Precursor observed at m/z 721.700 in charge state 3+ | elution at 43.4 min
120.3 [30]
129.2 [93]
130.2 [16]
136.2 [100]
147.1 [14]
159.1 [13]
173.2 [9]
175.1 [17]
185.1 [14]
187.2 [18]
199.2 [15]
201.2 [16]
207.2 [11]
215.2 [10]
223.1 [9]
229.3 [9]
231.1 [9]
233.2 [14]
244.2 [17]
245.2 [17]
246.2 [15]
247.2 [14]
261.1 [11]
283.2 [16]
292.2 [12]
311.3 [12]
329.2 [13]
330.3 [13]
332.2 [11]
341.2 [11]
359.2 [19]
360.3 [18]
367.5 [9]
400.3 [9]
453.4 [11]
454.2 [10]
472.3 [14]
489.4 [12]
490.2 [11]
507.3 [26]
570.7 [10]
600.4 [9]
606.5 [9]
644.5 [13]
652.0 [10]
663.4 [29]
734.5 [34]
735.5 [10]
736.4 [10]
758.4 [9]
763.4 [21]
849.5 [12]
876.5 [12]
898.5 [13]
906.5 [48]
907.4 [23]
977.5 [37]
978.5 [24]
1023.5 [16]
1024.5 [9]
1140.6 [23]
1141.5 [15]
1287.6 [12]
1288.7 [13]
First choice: YKNEDLIFYAGDAGVFKGR, probability 0.99
Modified residues: none
Elemental formula: C100H147N25O29
Intensity explained: 49%
Bonds covered: 13 of 18
Explained peaks:
Imm-Y	136.2
y1	175.1
b2	292.2
y6^2	332.2
y3	360.3
y10^2 or y4-18	489.4
y4	507.3
y11^2	570.7
y5	606.5
y12^2	644.5
y6	663.4
y7	734.5
y7 M+1	735.5
b6	763.4
y8	849.5
b7	876.5
y9	906.5
y9 M+1	907.4
y10	977.5
y10 M+1	978.5
b8	1023.5
b8 M+1	1024.5
y11	1140.6
y11 M+1	1141.5
y12	1287.6

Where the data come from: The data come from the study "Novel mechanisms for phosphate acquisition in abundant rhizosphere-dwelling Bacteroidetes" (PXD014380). Sampled organism(s): Flavobacterium sp. 316. The sample: strain: DSM2064 (UW101); treatment: phosphate replete; dose: 1.4 mM KH2PO4; medium: Minimal A medium with glucose. The peptides result from digestion with trypsin. Spectrometer: Orbitrap Fusion ETD. Fragment tolerance: 0.5 m/z.